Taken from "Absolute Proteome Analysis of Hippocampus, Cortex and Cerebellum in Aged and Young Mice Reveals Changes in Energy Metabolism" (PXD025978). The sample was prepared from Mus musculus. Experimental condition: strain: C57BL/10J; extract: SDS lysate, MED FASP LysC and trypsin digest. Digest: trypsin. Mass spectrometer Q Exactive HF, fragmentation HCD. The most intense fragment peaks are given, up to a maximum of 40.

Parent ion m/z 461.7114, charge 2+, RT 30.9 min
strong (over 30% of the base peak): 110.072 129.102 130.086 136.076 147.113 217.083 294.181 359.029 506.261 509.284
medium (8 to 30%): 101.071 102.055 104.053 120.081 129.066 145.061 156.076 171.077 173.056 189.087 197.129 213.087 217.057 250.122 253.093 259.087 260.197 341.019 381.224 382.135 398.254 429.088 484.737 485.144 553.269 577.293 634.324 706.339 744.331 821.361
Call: TDEAPDFK, very high
Error: +0.3 ppm
Intensity explained: 42%
Backbone bonds with an ion: 6 of 7
Protein's organism: Mus musculus
Precursor neutral mass: 921.408 Da
Order not shown by the fragments: P5-D6
Ions assigned:
| m/z | ion |
|---|---|
| 102.055 | immonium E |
| 120.081 | immonium F |
| 129.102 | y1-H2O |
| 130.086 | y1-NH3 |
| 147.113 | y1 |
| 189.087 | a2 |
| 217.083 | b2 |
| 294.181 | y2 |
| 506.261 | y4 |
| 577.293 | y5 |
| 706.339 | y6 |
| 821.361 | y7 |